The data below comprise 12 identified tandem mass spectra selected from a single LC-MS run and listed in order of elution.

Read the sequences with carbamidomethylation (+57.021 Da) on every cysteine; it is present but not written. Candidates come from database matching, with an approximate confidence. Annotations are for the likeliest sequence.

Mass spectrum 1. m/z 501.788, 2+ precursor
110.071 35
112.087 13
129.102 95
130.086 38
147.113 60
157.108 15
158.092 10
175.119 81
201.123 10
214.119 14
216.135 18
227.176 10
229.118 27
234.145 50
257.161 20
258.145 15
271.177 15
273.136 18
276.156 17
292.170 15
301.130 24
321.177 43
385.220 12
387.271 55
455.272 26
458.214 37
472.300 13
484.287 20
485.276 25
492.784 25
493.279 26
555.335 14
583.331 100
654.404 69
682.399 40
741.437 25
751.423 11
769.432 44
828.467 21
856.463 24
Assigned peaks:
147.113 y1
234.145 y2
321.177 y3
455.272 b5
583.331 b6
292.170 b6++
682.399 b7
769.432 b8
385.220 b8++
856.463 b9
129.102 y1-H2O
130.086 y1-NH3
216.135 y2-H2O
751.423 b8-H2O
555.335 a6
654.404 a7
741.437 a8
828.467 a9
492.784 prec-H2O++
493.279 prec-NH3++
112.087 R-NH3 immonium
Best hit: RLGGAQVSSK - very strong
Modified residues: none; Share of listed intensity explained: 62%; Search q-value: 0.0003

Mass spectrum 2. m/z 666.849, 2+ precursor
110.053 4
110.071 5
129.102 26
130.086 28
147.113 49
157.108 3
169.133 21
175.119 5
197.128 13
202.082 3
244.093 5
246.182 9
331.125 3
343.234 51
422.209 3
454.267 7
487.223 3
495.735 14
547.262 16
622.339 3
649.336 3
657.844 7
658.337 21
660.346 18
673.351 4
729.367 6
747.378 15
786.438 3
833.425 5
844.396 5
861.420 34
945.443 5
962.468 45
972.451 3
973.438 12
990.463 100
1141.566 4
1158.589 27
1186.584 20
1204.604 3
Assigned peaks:
147.113 y1
246.182 y2
343.234 y3
673.351 y6
786.438 y7
547.262 b4
660.346 b5
747.378 b6
861.420 b7
990.463 b8
495.735 b8++
1186.584 b10
129.102 y1-H2O
130.086 y1-NH3
454.267 y4-H2O
729.367 b6-H2O
844.396 b7-NH3
422.209 b7-H2O++
972.451 b8-H2O
973.438 b8-NH3
487.223 b8-NH3++
833.425 a7
962.468 a8
1158.589 a10
657.844 prec-H2O++
658.337 prec-NH3++
169.133 PV-CO internal
197.128 PV internal
202.082 SN internal
244.093 NE internal
331.125 SNE internal
Best hit: RFNELSNEPVK - very strong
Modified residues: none; Share of listed intensity explained: 94%; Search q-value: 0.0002

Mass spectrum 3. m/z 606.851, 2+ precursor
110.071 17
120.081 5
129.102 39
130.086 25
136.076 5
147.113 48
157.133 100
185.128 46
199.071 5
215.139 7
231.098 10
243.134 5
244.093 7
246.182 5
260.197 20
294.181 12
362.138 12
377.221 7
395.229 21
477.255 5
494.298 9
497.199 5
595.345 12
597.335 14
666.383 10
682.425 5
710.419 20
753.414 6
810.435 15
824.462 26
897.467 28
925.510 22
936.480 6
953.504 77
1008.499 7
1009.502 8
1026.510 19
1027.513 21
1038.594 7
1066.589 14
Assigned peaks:
147.113 y1
260.197 y2
597.335 b5
710.419 b6
824.462 b7
953.504 b8
477.255 b8++
1066.589 b9
129.102 y1-H2O
130.086 y1-NH3
936.480 b8-NH3
682.425 a6
925.510 a8
1038.594 a9
Best hit: RPEITINEIK - very strong
Modified residues: none; Share of listed intensity explained: 45%; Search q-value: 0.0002

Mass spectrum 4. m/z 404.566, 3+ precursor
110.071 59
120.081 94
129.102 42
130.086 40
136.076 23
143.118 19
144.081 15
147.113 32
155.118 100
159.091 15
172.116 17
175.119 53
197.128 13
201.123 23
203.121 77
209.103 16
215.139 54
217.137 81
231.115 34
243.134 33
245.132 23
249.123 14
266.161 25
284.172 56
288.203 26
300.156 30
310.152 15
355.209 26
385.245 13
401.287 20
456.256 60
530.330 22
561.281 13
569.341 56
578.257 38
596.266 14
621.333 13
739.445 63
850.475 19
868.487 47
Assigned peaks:
147.113 y1
284.172 y2
355.209 y3
456.256 y4
569.341 y5
739.445 y7
868.487 y8
231.115 b2
129.102 y1-H2O
130.086 y1-NH3
266.161 y2-H2O
850.475 y8-H2O
203.121 a2
300.156 LEG internal
310.152 TAH internal
385.245 GILT internal
110.071 H immonium
Best hit: VMLEGILTAHK - very strong
Modified residues: none; Share of listed intensity explained: 48%; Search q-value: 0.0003

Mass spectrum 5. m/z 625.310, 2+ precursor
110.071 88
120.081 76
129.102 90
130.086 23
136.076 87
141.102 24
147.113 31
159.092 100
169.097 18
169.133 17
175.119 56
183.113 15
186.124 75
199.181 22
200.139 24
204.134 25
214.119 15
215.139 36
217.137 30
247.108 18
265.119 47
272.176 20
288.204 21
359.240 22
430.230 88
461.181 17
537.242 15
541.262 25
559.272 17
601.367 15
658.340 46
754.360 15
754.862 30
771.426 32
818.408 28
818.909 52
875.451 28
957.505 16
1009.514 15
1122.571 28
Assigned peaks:
147.113 y1
204.134 y2
430.230 y4
559.272 y5
658.340 y6
771.426 y7
957.505 y8
129.102 y1-H2O
130.086 y1-NH3
186.124 y2-H2O
541.262 y5-H2O
461.181 b3-H2O
265.119 a2
136.076 Y immonium
159.092 W immonium
Best hit: EYWIVEPEGK - very strong
Modified residues: none; Share of listed intensity explained: 50%; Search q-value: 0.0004

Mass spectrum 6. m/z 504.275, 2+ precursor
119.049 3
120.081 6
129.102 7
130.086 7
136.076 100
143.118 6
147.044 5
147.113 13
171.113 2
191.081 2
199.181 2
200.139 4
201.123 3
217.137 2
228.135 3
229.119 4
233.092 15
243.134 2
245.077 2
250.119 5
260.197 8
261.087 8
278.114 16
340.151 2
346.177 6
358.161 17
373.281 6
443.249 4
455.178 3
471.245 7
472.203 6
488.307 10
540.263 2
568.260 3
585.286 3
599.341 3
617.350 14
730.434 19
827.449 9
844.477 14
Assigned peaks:
147.113 y1
260.197 y2
373.281 y3
488.307 y4
617.350 y5
730.434 y6
844.477 y7
278.114 b2
129.102 y1-H2O
130.086 y1-NH3
599.341 y5-H2O
827.449 y7-NH3
261.087 b2-NH3
250.119 a2
200.139 NI-CO internal
201.123 DL-CO internal
228.135 NI internal
229.119 DL internal
243.134 IE internal
245.077 ED internal
340.151 IED-H2O internal
358.161 IED internal
471.245 IEDL internal
472.203 NIED internal
136.076 Y immonium
Best hit: YNIEDLIK - very strong
Modified residues: none; Share of listed intensity explained: 82%; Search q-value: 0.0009

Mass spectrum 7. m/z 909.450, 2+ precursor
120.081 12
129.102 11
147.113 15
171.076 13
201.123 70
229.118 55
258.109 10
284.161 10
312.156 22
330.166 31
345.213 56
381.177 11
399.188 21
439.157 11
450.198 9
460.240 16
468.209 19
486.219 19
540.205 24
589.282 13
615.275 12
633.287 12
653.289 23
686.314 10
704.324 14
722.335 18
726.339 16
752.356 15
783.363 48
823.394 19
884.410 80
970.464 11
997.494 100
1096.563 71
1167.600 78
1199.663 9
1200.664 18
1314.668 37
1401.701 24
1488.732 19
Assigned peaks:
147.113 y1
345.213 y3
460.240 y4
589.282 y5
726.339 y6
783.363 y7
884.410 y8
997.494 y9
1096.563 y10
1167.600 y11
1314.668 y12
1401.701 y13
1488.732 y14
229.118 b2
330.166 b3
722.335 b7
129.102 y1-H2O
312.156 b3-H2O
399.188 b4-H2O
486.219 b5-H2O
633.287 b6-H2O
704.324 b7-H2O
201.123 a2
439.157 GHED internal
120.081 F immonium
Best hit: DLTSSFAVITGHEDPTK - very strong
Modified residues: none; Share of listed intensity explained: 80%; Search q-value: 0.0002

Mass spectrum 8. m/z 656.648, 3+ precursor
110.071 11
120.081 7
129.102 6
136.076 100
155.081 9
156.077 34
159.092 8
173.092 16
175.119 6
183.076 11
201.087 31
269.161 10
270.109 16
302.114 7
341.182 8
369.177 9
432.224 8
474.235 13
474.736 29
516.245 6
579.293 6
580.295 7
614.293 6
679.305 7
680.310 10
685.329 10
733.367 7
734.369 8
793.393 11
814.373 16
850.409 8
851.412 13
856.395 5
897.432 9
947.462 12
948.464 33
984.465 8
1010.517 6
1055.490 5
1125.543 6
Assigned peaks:
175.119 y1
614.293 y4
685.329 y5
814.373 y6
856.395 b9
1055.490 b11
984.465 prec++
110.071 H immonium
120.081 F immonium
136.076 Y immonium
Best hit: ADAYGHGALQAVEAFYER - strong
Modified residues: none; Share of listed intensity explained: 32%; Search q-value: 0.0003

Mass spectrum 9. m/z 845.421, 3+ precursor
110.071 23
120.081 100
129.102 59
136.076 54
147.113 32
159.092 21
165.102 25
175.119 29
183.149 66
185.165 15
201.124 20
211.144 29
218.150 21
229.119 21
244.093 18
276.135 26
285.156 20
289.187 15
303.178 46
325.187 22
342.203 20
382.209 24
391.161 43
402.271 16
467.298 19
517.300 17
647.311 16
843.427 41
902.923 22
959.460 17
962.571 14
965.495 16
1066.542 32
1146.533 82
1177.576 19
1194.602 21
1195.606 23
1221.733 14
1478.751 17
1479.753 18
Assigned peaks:
175.119 y1
303.178 y2
1146.533 y9
902.923 y14++
959.460 y15++
276.135 b2
391.161 b3
342.203 DLL internal
120.081 F immonium
136.076 Y immonium
159.092 W immonium
Best hit: FQDLLIWQDTKPQGPYWDQR - strong
Modified residues: none; Share of listed intensity explained: 40%; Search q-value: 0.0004

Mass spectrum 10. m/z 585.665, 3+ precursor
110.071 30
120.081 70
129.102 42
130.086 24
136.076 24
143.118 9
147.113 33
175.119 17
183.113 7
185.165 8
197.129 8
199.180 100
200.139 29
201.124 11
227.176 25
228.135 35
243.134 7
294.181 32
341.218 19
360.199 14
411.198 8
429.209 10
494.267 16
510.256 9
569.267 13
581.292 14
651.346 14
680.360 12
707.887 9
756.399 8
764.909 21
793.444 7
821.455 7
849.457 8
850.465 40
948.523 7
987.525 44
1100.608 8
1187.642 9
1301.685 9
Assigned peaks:
147.113 y1
294.181 y2
510.256 y4
581.292 y5
680.360 y6
793.444 y7
850.465 y8
987.525 y9
494.267 y9++
1100.608 y10
1187.642 y11
1301.685 y12
651.346 y12++
707.887 y13++
764.909 y14++
821.455 y15++
227.176 b2
341.218 b3
129.102 y1-H2O
130.086 y1-NH3
756.399 y14-NH3++
199.180 a2
183.113 SI-H2O internal
200.139 IN-CO internal
201.124 SI internal
228.135 IN internal
429.209 NLNS internal
110.071 H immonium
120.081 F immonium
Best hit: IINLNSIHGLVASEFK - very strong
Modified residues: none; Share of listed intensity explained: 85%; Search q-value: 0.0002

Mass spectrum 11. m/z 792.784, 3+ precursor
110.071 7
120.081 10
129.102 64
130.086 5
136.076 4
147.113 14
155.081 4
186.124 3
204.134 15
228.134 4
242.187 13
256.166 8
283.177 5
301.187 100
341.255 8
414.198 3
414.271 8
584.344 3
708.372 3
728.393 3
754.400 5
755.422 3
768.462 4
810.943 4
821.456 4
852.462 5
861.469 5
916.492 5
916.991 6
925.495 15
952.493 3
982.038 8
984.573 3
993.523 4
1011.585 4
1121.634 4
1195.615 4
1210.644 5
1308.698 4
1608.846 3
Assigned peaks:
147.113 y1
204.134 y2
301.187 y3
414.271 y4
984.573 y9
1121.634 y10
242.187 b2
341.255 b3
584.344 b5
768.462 b7
1011.585 b10
754.400 b14++
810.943 b15++
861.469 b16++
925.495 b17++
982.038 b18++
129.102 y1-H2O
130.086 y1-NH3
186.124 y2-H2O
283.177 y3-H2O
852.462 b16-H2O++
916.492 b17-H2O++
916.991 b17-NH3++
155.081 PG internal
228.134 VQ internal
414.198 VQDA internal
110.071 H immonium
Best hit: IKVQDAIGSVLMHDLTQIIPGK - very strong
Modified residues: none; Share of listed intensity explained: 85%; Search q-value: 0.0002

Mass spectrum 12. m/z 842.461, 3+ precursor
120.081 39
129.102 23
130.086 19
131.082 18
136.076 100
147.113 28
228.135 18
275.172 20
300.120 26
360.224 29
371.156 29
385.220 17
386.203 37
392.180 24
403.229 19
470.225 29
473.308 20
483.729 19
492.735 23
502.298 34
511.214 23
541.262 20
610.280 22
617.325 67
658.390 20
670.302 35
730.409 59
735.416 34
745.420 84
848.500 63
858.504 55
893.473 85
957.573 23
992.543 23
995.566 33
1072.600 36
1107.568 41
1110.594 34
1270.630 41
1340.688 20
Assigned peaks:
147.113 y1
360.224 y3
473.308 y4
658.390 y6
745.420 y7
858.504 y8
957.573 y9
1072.600 y10
735.416 b7
848.500 b8
995.566 b9
1110.594 b10
1340.688 b12
129.102 y1-H2O
130.086 y1-NH3
386.203 LSNA internal
120.081 F immonium
Best hit: VLNHGTLLFDTELDVLSNALNVK - very strong
Modified residues: none; Share of listed intensity explained: 43%; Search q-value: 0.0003

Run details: The proteins had been digested by trypsin. The spectra come from Orbitrap Exploris 480, and fragmentation was by HCD.